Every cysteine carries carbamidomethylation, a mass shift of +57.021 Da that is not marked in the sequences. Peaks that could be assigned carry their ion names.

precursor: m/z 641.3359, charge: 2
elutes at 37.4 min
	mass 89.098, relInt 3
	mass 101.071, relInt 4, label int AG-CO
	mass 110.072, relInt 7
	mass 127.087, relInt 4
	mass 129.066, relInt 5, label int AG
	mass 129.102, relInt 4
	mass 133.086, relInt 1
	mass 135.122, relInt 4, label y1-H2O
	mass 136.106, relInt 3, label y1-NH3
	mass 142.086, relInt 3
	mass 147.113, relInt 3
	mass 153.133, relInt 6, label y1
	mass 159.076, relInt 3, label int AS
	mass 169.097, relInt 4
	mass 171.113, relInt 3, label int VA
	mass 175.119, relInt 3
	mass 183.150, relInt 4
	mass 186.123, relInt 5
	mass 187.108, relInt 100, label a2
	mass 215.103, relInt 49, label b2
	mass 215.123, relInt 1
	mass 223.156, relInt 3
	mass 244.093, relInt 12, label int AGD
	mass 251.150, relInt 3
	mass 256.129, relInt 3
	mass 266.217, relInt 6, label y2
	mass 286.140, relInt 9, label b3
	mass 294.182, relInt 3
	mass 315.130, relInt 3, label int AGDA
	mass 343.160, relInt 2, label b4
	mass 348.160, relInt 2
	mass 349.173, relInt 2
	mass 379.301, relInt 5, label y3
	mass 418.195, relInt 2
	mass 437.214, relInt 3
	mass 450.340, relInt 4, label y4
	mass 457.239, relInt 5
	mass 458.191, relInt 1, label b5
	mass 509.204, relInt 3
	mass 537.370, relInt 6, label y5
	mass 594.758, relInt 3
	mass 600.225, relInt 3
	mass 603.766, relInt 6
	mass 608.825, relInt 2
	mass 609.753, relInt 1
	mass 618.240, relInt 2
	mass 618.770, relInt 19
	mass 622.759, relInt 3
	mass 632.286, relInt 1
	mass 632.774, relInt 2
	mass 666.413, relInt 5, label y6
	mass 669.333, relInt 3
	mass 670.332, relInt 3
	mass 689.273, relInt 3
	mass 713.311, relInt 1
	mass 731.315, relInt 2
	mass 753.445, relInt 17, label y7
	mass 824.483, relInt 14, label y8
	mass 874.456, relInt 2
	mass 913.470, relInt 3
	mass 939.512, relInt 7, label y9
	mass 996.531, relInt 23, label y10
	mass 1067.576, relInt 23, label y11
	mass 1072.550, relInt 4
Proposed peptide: DVAGDASESALLK(+6)
How sure: almost certain
Mods: a heavy SILAC label on K13
Monoisotopic mass: 1280.6555 Da
Explained intensity: 70%
Bond coverage: 11 of 12
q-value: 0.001
Organism: Mus musculus

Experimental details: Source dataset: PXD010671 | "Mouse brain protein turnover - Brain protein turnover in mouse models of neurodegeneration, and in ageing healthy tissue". Species: Mus musculus. Recorded for this sample: medium: heavy lysine (13C6-lysine) diet. Digested with trypsin. These are HCD spectra acquired on Q Exactive.